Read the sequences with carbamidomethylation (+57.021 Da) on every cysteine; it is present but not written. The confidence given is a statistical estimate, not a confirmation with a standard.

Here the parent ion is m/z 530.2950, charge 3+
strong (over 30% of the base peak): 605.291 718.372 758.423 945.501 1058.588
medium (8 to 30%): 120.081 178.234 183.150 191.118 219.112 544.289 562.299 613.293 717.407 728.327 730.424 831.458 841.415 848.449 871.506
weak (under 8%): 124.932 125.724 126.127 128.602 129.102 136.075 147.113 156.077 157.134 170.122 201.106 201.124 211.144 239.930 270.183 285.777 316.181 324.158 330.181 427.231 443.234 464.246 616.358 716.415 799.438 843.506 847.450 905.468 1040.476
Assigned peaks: y6 at 718.372, b6 at 758.423, y5 at 605.291, b7 at 871.506, y12++ at 730.424, b3-H2O++ at 191.118, y7 at 831.458, b4-H2O at 544.289, b4 at 562.299, b5++ at 330.181, a7 at 843.506, y1 at 147.113, Y immonium at 136.075, y1-H2O at 129.102
Peptide: EIRYPVILSNQEK
Reliability: confident
PTMs: none | Formula: C71H117N19O22 | Calculated monoisotopic mass: 1587.8621 Da | Bonds covered: 7 of 12 | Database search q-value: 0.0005 | Precursor neutral mass: 1587.863 Da

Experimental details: Species listed for the study: Spodoptera frugiperda and Trichoplusia ni. Sample conditions: strain: High Five; material: cells; extract: tryptic peptides, high pH reversed-phase prefractionated; method: MaxQuant Andromeda peak list, HCD FTMS. Enzymatic digestion was performed using trypsin. These are deconvoluted peaks, so an ion of higher charge, the precursor included, can appear at its 1+ m/z.